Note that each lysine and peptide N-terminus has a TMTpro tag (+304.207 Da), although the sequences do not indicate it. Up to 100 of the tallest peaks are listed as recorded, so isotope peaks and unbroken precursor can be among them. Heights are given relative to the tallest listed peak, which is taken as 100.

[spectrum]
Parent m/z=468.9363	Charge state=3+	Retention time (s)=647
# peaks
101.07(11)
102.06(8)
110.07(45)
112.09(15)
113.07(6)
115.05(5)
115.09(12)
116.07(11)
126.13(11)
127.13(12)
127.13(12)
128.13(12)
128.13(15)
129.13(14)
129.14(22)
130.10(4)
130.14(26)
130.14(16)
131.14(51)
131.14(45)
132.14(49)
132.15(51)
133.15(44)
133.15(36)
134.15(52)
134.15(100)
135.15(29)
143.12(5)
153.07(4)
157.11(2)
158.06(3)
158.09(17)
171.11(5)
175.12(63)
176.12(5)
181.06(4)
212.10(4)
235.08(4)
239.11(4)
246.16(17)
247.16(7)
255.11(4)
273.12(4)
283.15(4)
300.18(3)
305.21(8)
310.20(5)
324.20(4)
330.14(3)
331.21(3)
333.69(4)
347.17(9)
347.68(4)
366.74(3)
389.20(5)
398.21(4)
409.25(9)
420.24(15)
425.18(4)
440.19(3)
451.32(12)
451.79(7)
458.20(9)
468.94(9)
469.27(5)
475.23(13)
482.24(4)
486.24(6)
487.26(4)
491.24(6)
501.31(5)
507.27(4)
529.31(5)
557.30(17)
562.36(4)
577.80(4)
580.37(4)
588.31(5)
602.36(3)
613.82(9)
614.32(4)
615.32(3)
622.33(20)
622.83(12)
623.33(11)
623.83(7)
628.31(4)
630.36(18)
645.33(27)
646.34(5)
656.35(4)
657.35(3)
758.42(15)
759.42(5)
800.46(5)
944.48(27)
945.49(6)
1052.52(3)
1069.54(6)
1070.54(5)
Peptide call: RGEIGLQGDR [99%]
Elemental formula: C52[13C]7H102N18[15N]2O19
Cleavages seen: 7 of 9
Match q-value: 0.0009
From protein: Collagen alpha-5(VI) chain (Col6a5, A6H584)
Residues: 1462-1471
Annotated peaks:
m/z 101.07: imm. Q
m/z 102.06: imm. E
m/z 112.09: imm. R-NH3
m/z 126.13: reporter
m/z 127.13: reporter
m/z 127.13: reporter
m/z 128.13: reporter
m/z 128.13: reporter
m/z 129.13: reporter
m/z 129.14: reporter
m/z 130.14: reporter
m/z 130.14: reporter
m/z 131.14: reporter
m/z 131.14: reporter
m/z 132.14: reporter
m/z 132.15: reporter
m/z 133.15: reporter
m/z 133.15: reporter
m/z 134.15: reporter
m/z 134.15: reporter
m/z 135.15: reporter
m/z 157.11: y1-H2O
m/z 158.09: y1-NH3
m/z 175.12: y1
m/z 176.12: y1 isotope
m/z 273.12: y2-NH3
m/z 305.21: intact tag
m/z 324.20: b3++
m/z 330.14: y3-NH3
m/z 347.17: y3
m/z 409.25: b5++
m/z 458.20: y4-NH3
m/z 468.94: parent+++
m/z 469.27: parent+++ isotope
m/z 475.23: y4
m/z 501.31: b2-NH3
m/z 588.31: y5
m/z 628.31: y6-NH3
m/z 630.36: b3-NH3
m/z 645.33: y6
m/z 646.34: y6 isotope
m/z 758.42: y7
m/z 759.42: y7 isotope
m/z 800.46: b5-NH3
m/z 944.48: y9
m/z 945.49: y9 isotope

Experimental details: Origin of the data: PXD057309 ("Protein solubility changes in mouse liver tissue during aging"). Taxonomy: Mus musculus. The peptides come from proteins digested with trypsin. These are HCD spectra acquired on Orbitrap Exploris 480.